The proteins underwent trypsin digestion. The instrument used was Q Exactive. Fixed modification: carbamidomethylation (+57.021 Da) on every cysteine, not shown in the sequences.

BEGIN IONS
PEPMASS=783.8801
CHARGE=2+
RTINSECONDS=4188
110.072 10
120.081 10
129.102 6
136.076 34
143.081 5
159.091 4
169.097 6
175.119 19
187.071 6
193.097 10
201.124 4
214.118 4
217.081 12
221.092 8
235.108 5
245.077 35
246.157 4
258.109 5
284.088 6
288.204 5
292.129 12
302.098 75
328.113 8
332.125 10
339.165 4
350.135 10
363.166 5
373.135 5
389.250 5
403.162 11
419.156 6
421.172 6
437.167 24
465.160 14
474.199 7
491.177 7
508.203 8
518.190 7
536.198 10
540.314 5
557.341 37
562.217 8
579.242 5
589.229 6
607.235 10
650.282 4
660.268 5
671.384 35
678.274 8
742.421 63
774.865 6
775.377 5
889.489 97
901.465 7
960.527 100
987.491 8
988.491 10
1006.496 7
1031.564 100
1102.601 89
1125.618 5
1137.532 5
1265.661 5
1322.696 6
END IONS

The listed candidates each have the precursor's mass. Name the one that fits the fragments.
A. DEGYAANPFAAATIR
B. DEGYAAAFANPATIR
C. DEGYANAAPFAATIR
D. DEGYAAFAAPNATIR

Option B.

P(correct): 99%
Explained peaks: 175.12 is y1 | 288.20 is y2 | 389.25 is y3 | 557.34 is y5 | 671.38 is y6 | 742.42 is y7 | 889.49 is y8 | 960.53 is y9 | 1031.56 is y10 | 1102.60 is y11 | 1265.66 is y12 | 1322.70 is y13 | 245.08 is b2 | 302.10 is b3 | 465.16 is b4 | 536.20 is b5 | 607.24 is b6 | 678.27 is b7 | 540.31 is y5-NH3 | 284.09 is b3-H2O | 518.19 is b5-H2O | 589.23 is b6-H2O | 660.27 is b7-H2O | 217.08 is a2 | 437.17 is a4 | 508.20 is a5 | 579.24 is a6 | 650.28 is a7 | 143.08 is int. AA | 169.10 is int. PA | 187.07 is int. EG | 193.10 is int. GY-CO | 214.12 is int. AAA | 221.09 is int. GY | 235.11 is int. YA | 292.13 is int. GYA | 332.13 is int. EGY-H2O | 350.14 is int. EGY | 363.17 is int. GYAA | 421.17 is int. EGYA | 120.08 is F immonium | 136.08 is Y immonium